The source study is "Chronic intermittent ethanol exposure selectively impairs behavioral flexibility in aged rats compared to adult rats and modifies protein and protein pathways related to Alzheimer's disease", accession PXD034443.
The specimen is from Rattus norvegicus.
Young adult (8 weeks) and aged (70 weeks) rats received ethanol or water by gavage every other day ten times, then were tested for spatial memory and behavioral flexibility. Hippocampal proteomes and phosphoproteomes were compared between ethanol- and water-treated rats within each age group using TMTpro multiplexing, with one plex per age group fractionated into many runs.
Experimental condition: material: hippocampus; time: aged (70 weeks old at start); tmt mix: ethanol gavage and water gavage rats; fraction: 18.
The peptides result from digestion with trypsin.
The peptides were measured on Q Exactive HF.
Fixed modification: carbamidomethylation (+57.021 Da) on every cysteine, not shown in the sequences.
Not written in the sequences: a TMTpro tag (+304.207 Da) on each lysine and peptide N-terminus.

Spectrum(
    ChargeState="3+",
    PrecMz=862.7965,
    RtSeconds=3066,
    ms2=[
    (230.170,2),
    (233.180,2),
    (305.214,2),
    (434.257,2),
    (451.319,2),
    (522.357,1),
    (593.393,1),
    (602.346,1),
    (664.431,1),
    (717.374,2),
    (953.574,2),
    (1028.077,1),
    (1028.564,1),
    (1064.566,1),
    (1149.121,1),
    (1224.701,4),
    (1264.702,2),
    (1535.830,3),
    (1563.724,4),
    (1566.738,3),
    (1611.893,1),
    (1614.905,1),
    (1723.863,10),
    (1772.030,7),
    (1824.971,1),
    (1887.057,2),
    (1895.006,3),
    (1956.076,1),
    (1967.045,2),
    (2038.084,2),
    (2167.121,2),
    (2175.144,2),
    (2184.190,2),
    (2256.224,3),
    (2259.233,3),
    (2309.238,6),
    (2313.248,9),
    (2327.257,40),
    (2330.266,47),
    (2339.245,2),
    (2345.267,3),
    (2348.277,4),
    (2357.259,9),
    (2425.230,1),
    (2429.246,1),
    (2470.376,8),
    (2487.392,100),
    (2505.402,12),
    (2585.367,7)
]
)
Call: EVS[Phospho]DKDRDFAAAAAK 90%
Formula: C91[13C]21H184N23[15N]6O37P
Monoisotopic mass: 2585.3672 Da
Mass error: +0.2 ppm
Matched intensity: 12%
Bonds covered: 9 of 14
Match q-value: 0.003
Annotated peaks: 305.214 [intact tag], 434.257 [b1], 451.319 [y1], 522.357 [y2], 593.393 [y3], 602.346 [b3-H3PO4], 664.431 [y4], 717.374 [b4-H3PO4], 953.574 [y7], 1028.077 [y14-H3PO4 2+], 1224.701 [y9], 1264.702 [b6-H3PO4], 1535.830 [b8-H3PO4], 1772.030 [y11], 1824.971 [b11-H3PO4], 1887.057 [y12], 1956.076 [y13-H3PO4], 1967.045 [b13-H3PO4], 2038.084 [b14-H3PO4]